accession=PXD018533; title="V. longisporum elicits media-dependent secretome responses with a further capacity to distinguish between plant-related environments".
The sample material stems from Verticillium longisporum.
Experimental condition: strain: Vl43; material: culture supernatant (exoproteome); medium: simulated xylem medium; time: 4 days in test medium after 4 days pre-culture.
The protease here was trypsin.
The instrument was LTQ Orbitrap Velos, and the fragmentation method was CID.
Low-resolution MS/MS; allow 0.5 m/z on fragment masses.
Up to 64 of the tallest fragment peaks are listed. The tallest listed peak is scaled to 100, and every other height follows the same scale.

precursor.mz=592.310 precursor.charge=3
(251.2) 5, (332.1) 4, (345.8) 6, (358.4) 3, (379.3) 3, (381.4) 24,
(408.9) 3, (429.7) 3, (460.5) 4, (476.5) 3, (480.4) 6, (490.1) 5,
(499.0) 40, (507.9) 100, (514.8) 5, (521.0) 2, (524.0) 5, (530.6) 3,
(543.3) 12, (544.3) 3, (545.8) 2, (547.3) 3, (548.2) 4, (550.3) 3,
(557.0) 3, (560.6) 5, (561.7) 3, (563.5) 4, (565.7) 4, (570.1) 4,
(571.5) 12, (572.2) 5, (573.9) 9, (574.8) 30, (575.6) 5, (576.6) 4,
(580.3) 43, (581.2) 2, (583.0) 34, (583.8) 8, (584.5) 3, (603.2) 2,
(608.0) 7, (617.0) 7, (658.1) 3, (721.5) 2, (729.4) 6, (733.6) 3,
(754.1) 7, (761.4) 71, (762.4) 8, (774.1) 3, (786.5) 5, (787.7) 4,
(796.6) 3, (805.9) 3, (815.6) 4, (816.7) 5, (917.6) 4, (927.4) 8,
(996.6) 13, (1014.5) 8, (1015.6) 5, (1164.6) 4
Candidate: LHNVEPAPTSWPEGLK
Probability correct: 0.90
Modifications: none
Molecular formula: C81H123N21O24
Theoretical neutral mass: 1773.9050 Da
Intensity explained: 56%
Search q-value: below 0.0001
Measured neutral mass: 1773.908 Da
Order not shown by the fragments: L1-H2, N3-A7, P12-K16
Ion assignments:
(251.2) 5 (b2+), (332.1) 4 (unassigned), (345.8) 6 (unassigned), (358.4) 3 (unassigned), (379.3) 3 (unassigned), (381.4) 24 (b7++),
(408.9) 3 (unassigned), (429.7) 3 (b8++), (460.5) 4 (unassigned), (476.5) 3 (unassigned), (480.4) 6 (b9++), (490.1) 5 (unassigned),
(499.0) 40 (y9-H2O++), (507.9) 100 (y9++), (514.8) 5 (unassigned), (521.0) 2 (unassigned), (524.0) 5 (unassigned), (530.6) 3 (unassigned),
(543.3) 12 (y5+), (544.3) 3 (y5+ iso1), (545.8) 2 (unassigned), (547.3) 3 (unassigned), (548.2) 4 (unassigned), (550.3) 3 (unassigned),
(557.0) 3 (unassigned), (560.6) 5 (unassigned), (561.7) 3 (unassigned), (563.5) 4 (unassigned), (565.7) 4 (unassigned), (570.1) 4 (unassigned),
(571.5) 12 (unassigned), (572.2) 5 (unassigned), (573.9) 9 (unassigned), (574.8) 30 (unassigned), (575.6) 5 (unassigned), (576.6) 4 (unassigned),
(580.3) 43 (unassigned), (581.2) 2 (unassigned), (583.0) 34 (y11-H2O++), (583.8) 8 (unassigned), (584.5) 3 (unassigned), (603.2) 2 (unassigned),
(608.0) 7 (unassigned), (617.0) 7 (unassigned), (658.1) 3 (unassigned), (721.5) 2 (unassigned), (729.4) 6 (y6+), (733.6) 3 (unassigned),
(754.1) 7 (unassigned), (761.4) 71 (b7+), (762.4) 8 (b7+ iso1), (774.1) 3 (unassigned), (786.5) 5 (unassigned), (787.7) 4 (unassigned),
(796.6) 3 (unassigned), (805.9) 3 (unassigned), (815.6) 4 (unassigned), (816.7) 5 (unassigned), (917.6) 4 (y8+), (927.4) 8 (unassigned),
(996.6) 13 (y9-H2O+), (1014.5) 8 (y9+), (1015.6) 5 (y9+ iso1), (1164.6) 4 (unassigned)